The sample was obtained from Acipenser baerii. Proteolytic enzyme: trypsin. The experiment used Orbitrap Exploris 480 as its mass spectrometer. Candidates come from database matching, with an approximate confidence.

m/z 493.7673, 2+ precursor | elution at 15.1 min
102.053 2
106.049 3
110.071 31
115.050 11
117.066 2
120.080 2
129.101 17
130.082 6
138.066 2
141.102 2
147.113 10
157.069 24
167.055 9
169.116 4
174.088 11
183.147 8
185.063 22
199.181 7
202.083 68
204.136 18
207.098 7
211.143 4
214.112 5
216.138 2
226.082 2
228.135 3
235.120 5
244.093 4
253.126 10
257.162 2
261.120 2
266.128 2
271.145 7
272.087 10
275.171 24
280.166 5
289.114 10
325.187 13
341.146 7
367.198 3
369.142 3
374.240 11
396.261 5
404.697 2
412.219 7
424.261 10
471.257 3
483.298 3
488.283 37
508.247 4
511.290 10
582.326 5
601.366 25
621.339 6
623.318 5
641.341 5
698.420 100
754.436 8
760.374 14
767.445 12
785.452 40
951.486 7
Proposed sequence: SNSPINVAGK
ID confidence: 0.99
Not ruled out: none in contention
Elemental formula: C41H71N13O15; Monoisotopic mass: 985.5193 Da; Explained intensity: 61%; Bond coverage: 8 of 9; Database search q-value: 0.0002; Measured neutral mass: 985.520 Da; Order taken from the database: S1-N2
Peak identities:
  129.101 y(1)-H2O+
  147.113 y(1)+
  174.088 a(2)+
  202.083 b(2)+
  204.136 y(2)+
  211.143 internal PI
  228.135 internal IN
  257.162 y(3)-H2O+
  261.120 a(3)+
  272.087 b(3)-NH3+
  275.171 y(3)+
  289.114 b(3)+
  325.187 internal PIN
  369.142 b(4)-NH3+
  374.240 y(4)+
  412.219 internal NSPI
  471.257 y(5)-NH3+
  488.283 y(5)+
  601.366 y(6)+
  698.420 y(7)+
  767.445 y(8)-H2O+
  785.452 y(8)+